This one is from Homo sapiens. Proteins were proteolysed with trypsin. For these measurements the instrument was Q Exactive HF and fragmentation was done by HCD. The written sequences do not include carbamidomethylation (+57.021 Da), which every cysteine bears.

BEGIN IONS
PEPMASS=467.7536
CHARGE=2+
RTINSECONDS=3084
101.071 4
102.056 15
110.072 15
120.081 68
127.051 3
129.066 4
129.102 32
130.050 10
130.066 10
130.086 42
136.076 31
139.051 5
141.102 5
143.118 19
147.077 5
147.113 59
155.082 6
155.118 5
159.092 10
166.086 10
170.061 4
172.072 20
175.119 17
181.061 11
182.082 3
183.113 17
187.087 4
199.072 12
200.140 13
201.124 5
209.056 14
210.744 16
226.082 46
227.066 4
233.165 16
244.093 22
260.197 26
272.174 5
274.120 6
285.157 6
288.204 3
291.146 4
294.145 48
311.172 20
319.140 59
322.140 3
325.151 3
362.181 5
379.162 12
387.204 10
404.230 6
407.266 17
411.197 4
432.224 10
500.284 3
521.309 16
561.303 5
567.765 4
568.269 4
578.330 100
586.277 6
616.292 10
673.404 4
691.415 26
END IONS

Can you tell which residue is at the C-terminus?
Residue: lysine (K).

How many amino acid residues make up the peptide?
Residue count: 8.

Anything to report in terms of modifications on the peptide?
No modification to report.

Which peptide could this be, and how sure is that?
ENIGNFIK [almost certain, 99%]

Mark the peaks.
- a1+, 102.056
- imm. F, 120.081
- y1-H2O+, 129.102
- y1-NH3+, 130.086
- y1+, 147.113
- internal GN, 172.072
- b2-H2O+, 226.082
- b2-NH3+, 227.066
- b2+, 244.093
- y2+, 260.197
- internal NIG, 285.157
- internal GNF, 319.140
- y3+, 407.266
- internal IGNF, 432.224
- y4+, 521.309
- y5-NH3+, 561.303
- y5+, 578.330
- y6+, 691.415

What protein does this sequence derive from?
Calponin-1 (CNN1, P51911), residues 86 to 93 (other genes whose proteins hold it: 1).

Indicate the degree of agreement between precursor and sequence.
Referenced to the computed m/z of 467.7533, the error is +0.7 ppm.

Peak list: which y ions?
y1, y2, y3, y4, y5 and y6.

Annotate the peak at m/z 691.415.
You are looking at y6+ at m/z 691.415, which corresponds to the last 6 residues (IGNFIK), charge 1+.